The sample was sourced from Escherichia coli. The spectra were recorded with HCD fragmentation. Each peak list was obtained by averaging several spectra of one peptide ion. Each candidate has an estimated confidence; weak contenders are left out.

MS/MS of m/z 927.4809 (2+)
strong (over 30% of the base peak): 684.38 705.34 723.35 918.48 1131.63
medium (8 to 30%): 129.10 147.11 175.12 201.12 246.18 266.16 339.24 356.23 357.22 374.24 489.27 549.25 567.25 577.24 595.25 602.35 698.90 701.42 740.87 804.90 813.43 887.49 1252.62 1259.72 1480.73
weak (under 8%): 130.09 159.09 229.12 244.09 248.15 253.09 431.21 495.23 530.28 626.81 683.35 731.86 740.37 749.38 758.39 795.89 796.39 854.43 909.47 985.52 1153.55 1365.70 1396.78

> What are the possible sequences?
- EVNDHKPFWVIDQVK (99%)

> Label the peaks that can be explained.
y1-H2O: 129.10
y1-NH3: 130.09
y1: 147.11
Imm-W: 159.09
a2: 201.12
b2: 229.12
int DQ: 244.09
y2: 246.18
int DH: 253.09
int HK: 266.16
y3-H2O: 356.23
y3-NH3: 357.22
y3: 374.24
int PFW: 431.21
y4: 489.27
int NDHK: 495.23
int PFWV: 530.28
a5: 567.25
b5-H2O: 577.24
b5: 595.25
y5: 602.35
b10++: 626.81
b11++: 683.35
y11++: 698.90
y6: 701.42
b6-H2O: 705.34
b6: 723.35
b12-H2O++: 731.86
b12++: 740.87
int PFWVID: 758.39
b13-H2O++: 795.89
b13-H2O++ iso1: 796.39
b13++: 804.90
y13++: 813.43
b14++: 854.43
parent-H2O++: 918.48
y9: 1131.63
b9: 1153.55
b10: 1252.62
y10: 1259.72
b11: 1365.70
y11: 1396.78
b12: 1480.73

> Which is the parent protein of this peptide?
UDP-N-acetyl-D-mannosamine dehydrogenase (wecC, P27829), residues 290 to 304.

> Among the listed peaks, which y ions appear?
y1, y2, y3, y4, y5, y6, y9, y10, y11 and y13.

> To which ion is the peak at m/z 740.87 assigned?
m/z 740.87 is labelled b12++, which refers to the first 12 residues (EVNDHKPFWVID), charge 2+.

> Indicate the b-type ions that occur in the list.
b2, b5, b6, b9, b10, b11, b12, b13 and b14.